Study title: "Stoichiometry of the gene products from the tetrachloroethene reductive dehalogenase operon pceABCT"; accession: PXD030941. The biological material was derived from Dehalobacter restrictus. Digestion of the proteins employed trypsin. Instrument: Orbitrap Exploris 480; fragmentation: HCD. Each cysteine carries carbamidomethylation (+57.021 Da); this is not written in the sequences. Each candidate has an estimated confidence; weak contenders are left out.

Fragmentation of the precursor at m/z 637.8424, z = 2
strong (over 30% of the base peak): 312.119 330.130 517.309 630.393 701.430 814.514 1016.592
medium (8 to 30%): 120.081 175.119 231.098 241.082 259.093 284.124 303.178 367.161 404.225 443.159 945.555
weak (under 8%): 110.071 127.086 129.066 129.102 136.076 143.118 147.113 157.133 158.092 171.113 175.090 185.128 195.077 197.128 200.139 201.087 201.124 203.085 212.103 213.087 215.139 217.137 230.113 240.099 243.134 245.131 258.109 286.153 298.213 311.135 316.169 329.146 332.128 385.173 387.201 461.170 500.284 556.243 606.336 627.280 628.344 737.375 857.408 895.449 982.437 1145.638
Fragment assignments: 175.119 [y1], 303.178 [y3], 404.225 [y4], 517.309 [y5], 630.393 [y6], 701.430 [y7], 814.514 [y8], 945.555 [y9], 1016.592 [y10], 1145.638 [y11], 259.093 [b2], 330.130 [b3], 461.170 [b4], 158.092 [y1-NH3], 286.153 [y3-NH3], 387.201 [y4-NH3], 500.284 [y5-NH3], 241.082 [b2-H2O], 312.119 [b3-H2O], 443.159 [b4-H2O], 556.243 [b5-H2O], 627.280 [b6-H2O], 231.098 [a2], 129.066 [internal GA], 157.133 [internal LA-CO], 175.090 [internal AM-CO], 185.128 [internal LA], 197.128 [internal LT-H2O], 201.087 [internal EA], 203.085 [internal AM], 212.103 [internal TGA-H2O], 215.139 [internal LT], 217.137 [internal ML-CO], 230.113 [internal TGA], 245.131 [internal ML], 298.213 [internal LAI], 316.169 [internal AML], 332.128 [internal EAM]
ID: Q[+0.9840]EAMLAILTGAR
Reliability: 99%
Modified residues: deamidation on Q1
Molecular formula: C54H95N15O18S
Calculated mass: 1273.6700 Da
Precursor mass error: +0.2 ppm
Backbone bonds with an ion: 10 of 11
From protein: Nicotinate-nucleotide--dimethylbenzimidazole phosphoribosyltransferase (cobT, A0A857DIK5)
Location: 167-178
Organism: Dehalobacter restrictus